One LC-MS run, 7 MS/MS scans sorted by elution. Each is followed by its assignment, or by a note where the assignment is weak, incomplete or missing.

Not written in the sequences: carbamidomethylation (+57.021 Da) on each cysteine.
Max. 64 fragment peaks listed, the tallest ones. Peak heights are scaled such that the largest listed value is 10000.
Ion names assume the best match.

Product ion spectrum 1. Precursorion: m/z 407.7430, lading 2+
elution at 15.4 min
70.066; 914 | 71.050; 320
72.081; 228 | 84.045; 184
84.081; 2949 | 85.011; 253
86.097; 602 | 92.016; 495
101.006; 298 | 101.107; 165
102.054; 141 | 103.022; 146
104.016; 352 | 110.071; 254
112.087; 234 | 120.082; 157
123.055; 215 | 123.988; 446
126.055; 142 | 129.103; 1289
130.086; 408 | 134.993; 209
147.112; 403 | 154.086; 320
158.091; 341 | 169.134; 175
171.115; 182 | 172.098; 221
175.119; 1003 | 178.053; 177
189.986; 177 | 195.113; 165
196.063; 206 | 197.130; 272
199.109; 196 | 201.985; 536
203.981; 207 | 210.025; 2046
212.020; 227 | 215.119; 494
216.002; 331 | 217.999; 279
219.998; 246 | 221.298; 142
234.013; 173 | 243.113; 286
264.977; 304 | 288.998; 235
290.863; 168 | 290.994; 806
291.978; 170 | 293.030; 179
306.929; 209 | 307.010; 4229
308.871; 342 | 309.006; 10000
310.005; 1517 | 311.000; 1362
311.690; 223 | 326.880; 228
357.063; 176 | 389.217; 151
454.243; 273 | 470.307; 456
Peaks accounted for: P immonium 70.066; V immonium 72.081; E-H2O immonium 84.045; K-NH3 immonium 84.081; a1 101.107; E immonium 102.054; R-NH3 immonium 112.087; y1-NH3 158.091; y1 175.119; b2-NH3 199.109; y4 470.307
Proposed peptide: KSEPVVR
Estimated confidence: fair
Alternative assignments: none in contention

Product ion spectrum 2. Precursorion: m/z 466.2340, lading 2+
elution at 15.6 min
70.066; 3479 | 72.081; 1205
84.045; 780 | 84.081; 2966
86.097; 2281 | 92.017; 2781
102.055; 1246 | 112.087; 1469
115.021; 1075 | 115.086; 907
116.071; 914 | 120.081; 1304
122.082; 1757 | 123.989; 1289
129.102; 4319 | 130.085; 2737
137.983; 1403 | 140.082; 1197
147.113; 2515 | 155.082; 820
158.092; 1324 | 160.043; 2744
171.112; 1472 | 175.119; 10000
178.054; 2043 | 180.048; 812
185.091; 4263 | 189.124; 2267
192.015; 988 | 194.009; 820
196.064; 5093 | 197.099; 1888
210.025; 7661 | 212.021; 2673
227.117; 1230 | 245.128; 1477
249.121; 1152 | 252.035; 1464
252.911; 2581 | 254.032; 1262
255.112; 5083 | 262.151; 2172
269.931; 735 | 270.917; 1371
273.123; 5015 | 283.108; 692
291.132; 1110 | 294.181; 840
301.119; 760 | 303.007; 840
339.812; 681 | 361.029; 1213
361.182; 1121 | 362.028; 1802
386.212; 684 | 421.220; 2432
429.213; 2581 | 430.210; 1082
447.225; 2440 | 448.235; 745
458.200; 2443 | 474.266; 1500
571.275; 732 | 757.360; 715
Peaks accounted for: E-H2O immonium 84.045; L/I immonium 86.097; E immonium 102.055; R-NH3 immonium 112.087; y1-NH3 158.092; y1 175.119; y2-NH3 273.123; y3 361.182; y7-NH3++ 429.213; b4 458.200; y4 474.266; b5 571.275
Proposed peptide: GREDIADR
Estimated confidence: good
Alternative assignments: none in contention
Modified residues: none
Monoisotopic mass: 930.4519 Da
Bond coverage: 3 of 7
Organism: Mus musculus

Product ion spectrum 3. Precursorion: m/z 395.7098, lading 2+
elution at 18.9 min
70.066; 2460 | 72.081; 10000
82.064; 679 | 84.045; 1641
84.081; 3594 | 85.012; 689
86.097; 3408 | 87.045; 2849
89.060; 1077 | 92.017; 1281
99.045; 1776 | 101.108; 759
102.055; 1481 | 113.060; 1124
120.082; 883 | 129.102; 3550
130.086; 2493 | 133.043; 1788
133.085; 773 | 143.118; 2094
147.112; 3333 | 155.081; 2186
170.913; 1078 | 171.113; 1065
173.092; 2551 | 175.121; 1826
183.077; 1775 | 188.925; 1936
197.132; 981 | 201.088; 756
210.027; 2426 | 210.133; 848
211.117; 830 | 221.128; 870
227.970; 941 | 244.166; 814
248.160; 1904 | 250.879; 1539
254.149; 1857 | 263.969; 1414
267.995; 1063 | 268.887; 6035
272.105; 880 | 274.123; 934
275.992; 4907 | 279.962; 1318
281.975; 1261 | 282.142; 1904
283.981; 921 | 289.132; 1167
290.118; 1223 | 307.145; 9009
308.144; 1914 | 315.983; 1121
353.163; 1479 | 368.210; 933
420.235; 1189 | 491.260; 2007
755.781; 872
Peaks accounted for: V immonium 72.081; E-H2O immonium 84.045; K-NH3 immonium 84.081; L/I immonium 86.097; K immonium 101.108; a1 102.055; y1-H2O 129.102; y1-NH3 130.086; C(cam) immonium 133.043; y1 147.112; a2 173.092; b2-H2O 183.077; b2 201.088; b3-H2O 282.142; y2-H2O 289.132; y2-NH3 290.118; y2 307.145; y3 420.235; y4 491.260
Proposed peptide: EAVAICK
Estimated confidence: good
Alternative assignments: none in contention
Modified residues: only the fixed ones
Monoisotopic mass: 789.4055 Da
Bond coverage: 5 of 6

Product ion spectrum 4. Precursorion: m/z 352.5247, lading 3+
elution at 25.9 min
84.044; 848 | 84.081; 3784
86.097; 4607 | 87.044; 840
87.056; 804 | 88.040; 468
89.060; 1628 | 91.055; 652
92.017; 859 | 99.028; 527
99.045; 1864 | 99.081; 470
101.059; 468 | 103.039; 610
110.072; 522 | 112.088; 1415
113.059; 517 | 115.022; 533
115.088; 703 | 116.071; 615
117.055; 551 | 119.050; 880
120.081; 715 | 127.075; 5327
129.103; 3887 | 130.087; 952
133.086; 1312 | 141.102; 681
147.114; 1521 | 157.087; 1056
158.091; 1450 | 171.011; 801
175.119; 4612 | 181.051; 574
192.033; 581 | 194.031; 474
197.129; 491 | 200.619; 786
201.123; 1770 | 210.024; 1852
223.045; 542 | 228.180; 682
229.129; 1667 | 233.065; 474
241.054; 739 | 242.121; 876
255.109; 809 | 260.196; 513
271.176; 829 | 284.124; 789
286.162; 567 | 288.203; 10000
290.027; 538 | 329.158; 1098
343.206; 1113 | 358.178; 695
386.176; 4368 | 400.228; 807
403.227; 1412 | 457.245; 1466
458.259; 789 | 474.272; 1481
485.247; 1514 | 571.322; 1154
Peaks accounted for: L/I immonium 86.097; a2 87.056; D immonium 88.040; R-NH3 immonium 112.088; y1-NH3 158.091; y1 175.119; y2-NH3 271.176; internal-PAD 284.124; y5++ 286.162; y2 288.203; internal-GDR 329.158; b4 386.176; y3 403.227; y4-NH3 457.245; y4 474.272; b5 485.247; y5 571.322
Proposed peptide: GGDRVPADLR
Estimated confidence: good
Alternative assignments: GGDRVPADIR (speculative)
Modified residues: none
Monoisotopic mass: 1054.5520 Da
Bond coverage: 6 of 9

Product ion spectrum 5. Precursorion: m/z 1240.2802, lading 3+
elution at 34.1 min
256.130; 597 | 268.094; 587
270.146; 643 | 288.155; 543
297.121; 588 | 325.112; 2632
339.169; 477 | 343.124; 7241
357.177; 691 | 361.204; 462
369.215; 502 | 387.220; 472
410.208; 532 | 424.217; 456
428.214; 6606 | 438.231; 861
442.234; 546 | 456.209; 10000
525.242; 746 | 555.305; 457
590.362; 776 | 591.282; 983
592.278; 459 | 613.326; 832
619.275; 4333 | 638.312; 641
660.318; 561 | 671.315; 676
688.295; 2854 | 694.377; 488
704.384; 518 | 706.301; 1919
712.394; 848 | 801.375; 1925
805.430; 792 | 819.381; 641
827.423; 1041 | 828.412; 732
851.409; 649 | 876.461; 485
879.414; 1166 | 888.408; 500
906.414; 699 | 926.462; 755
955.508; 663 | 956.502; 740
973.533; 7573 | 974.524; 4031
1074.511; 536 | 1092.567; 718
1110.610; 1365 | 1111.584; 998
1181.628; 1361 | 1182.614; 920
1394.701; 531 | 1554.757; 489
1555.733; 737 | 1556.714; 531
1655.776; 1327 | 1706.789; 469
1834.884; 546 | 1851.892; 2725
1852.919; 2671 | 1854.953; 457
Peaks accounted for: b3-H2O 268.094; internal-PAT 270.146; internal-SLS 288.155; b4-H2O 325.112; b4 343.124; y3 361.204; internal-LSSV 387.220; a5 428.214; b5 456.209; y5 590.362; internal-PATNTK 613.326; b6 619.275; internal-PVTCNV 671.315; b7-H2O 688.295; y6 704.384; b7 706.301; b8-H2O 801.375; y7 805.430; b8 819.381; y15++ 828.412; b9-H2O 888.408; b9 906.414; y17++ 926.462; y9-H2O 955.508; y9-NH3 956.502; y9 973.533; b11-H2O 1074.511; y10-H2O 1092.567; y10 1110.610; y11 1181.628; y14 1554.757; b31-NH3++ 1556.714; y17-NH3 1834.884
Proposed peptide: [-17.0265]-QSSGLYSLSSVVSVTSSSQPVTCNVAHPATNTKVDK
Estimated confidence: good
Alternative assignments: none in contention
Modified residues: cyclisation to pyroglutamate on the N-terminus
Monoisotopic mass: 3717.8156 Da
Bond coverage: 16 of 35

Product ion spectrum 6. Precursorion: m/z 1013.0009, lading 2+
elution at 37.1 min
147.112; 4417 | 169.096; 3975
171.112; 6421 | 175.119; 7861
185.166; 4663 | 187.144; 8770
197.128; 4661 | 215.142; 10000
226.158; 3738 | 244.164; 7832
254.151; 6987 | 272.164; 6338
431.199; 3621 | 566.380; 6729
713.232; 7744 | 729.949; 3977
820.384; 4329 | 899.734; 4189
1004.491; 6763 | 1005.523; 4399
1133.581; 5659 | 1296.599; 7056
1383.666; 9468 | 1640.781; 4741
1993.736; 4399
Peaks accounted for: b2 171.112; y1 175.119; internal-TL-CO 187.144; internal-TL-H2O 197.128; internal-TL 215.142; a3 244.164; b3-H2O 254.151; b3 272.164; y7 820.384; prec-NH3++ 1004.491; y10 1133.581; y12 1383.666; y14 1640.781
Proposed peptide: VATLEQSYEALCELAATR
Estimated confidence: good
Alternative assignments: none in contention
Modified residues: only the fixed ones
Monoisotopic mass: 2023.9885 Da
Bond coverage: 7 of 17
Organism: Mus musculus

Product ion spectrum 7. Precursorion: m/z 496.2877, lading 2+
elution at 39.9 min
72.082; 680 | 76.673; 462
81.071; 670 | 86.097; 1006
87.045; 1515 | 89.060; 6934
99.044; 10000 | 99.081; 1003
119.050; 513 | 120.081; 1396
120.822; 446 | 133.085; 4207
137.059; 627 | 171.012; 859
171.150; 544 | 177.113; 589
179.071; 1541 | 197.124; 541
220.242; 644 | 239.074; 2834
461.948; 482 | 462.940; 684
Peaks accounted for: -
Proposed peptide: unidentified

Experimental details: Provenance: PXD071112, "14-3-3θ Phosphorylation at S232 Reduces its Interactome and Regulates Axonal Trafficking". This sample is of Mus musculus origin. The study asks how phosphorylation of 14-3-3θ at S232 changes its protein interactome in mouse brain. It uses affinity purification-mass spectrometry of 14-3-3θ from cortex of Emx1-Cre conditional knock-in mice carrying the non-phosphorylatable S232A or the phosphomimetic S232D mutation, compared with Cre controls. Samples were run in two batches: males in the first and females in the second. Recorded for this sample: material: cerebral cortex; genotype: 14-3-3θ S232D knock-in; sex: female; time: 3 months of age; extract: anti-14-3-3θ immunoprecipitation. The proteins were cleaved with trypsin. Instrument = LTQ Orbitrap Velos; fragmentation = HCD.